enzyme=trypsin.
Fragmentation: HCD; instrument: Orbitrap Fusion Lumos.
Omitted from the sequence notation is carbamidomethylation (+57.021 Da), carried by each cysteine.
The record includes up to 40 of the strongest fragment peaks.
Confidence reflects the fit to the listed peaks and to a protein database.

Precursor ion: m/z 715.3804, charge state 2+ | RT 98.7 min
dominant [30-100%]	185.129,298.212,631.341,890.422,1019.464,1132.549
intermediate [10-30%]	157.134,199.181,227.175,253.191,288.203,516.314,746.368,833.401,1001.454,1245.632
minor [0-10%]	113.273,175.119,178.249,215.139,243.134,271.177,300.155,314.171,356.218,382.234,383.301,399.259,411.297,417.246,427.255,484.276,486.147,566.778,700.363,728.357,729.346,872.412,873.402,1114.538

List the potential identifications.
1. ALLIQ(deam)GSN(deam)DVEIR (confident)

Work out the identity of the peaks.
  175.119 y1
  288.203 y2
  417.246 y3
  516.314 y4
  631.341 y5
  746.368 y6
  833.401 y7
  890.422 y8
  1019.464 y9
  1132.549 y10
  566.778 y10²⁺
  1245.632 y11
  185.129 b2
  298.212 b3
  411.297 b4
  271.177 y2-NH3
  728.357 y6-H2O
  729.346 y6-NH3
  872.412 y8-H2O
  873.402 y8-NH3
  1001.454 y9-H2O
  1114.538 y10-H2O
  157.134 a2
  383.301 a4
  199.181 internal LL-CO
  215.139 internal IQ(deam)-CO
  227.175 internal LL
  243.134 internal IQ(deam)
  300.155 internal IQ(deam)G
  356.218 internal LIQ(deam)

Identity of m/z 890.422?
m/z 890.422 is assigned as y8, that is, the last 8 residues (GSNDVEIR), charge 1+.